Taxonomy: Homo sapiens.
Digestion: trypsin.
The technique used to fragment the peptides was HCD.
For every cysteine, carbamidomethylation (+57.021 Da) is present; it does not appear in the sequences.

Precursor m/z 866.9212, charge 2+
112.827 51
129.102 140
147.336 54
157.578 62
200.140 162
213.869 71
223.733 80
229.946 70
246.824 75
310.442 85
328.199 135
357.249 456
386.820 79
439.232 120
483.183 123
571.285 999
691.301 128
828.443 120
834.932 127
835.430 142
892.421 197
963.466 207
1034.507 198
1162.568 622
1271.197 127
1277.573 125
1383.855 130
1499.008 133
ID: AKQQDGAAAMEM[Oxidation]QPLK
Estimated probability: 0.70
Next best: AKQQDGAAAM[Oxidation]EMQPLK (confidence 0.30)
Localization is not certain.
Labelled peaks (first sequence): 357.249 [y3], 892.421 [y7], 963.466 [y8], 1034.507 [y9], 1162.568 [y11], 1277.573 [y12], 200.140 [b2], 328.199 [b3], 571.285 [b5], 129.102 [y1-H2O], 439.232 [b4-NH3]